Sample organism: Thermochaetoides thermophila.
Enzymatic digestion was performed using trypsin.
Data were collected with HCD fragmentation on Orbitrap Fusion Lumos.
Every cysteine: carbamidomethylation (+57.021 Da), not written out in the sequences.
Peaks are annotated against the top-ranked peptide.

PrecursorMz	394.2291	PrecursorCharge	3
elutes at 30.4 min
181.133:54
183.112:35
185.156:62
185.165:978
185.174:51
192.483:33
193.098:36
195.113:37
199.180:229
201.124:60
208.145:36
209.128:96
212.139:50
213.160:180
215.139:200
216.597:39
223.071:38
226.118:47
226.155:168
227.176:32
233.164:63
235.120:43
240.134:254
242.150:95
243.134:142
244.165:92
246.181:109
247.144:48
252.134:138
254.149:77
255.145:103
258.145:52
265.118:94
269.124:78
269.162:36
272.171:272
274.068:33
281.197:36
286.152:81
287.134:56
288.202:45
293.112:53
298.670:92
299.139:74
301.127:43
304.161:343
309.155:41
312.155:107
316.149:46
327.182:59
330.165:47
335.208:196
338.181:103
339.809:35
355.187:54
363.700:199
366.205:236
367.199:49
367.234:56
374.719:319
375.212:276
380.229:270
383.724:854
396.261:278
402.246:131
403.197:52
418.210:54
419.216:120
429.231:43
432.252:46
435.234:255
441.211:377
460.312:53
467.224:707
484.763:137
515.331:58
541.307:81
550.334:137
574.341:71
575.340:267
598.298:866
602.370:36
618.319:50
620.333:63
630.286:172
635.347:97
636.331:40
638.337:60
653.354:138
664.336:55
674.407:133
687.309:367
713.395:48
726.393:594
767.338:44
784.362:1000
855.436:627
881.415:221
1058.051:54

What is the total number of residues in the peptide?
Its length is 9 residues.

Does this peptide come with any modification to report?
Nope.

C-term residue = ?
It is arginine (R).

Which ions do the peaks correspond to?
- 185.165: a2
- 598.298: y4
- 855.436: y6
- 726.393: y5
- 272.171: y2
- 435.234: y3
- 363.700: y5(2+)
- 213.160: b2
- 484.763: y7(2+)
- 419.216: y6-18(2+)
- 255.145: y2-17
- 541.307: y8(2+)
- 355.187: y5-17(2+)
- 418.210: y3-17

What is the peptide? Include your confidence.
VIIEKYYPR
Probability correct: 99%
Probably mixed in: GIKPPGYYER, 3+, precursor 393.88. Ions: y2 304.161, b4 396.261, y3 467.224, b6 550.334, y4 630.286, y5 687.309, b7 713.395, y6 784.362, y7 881.415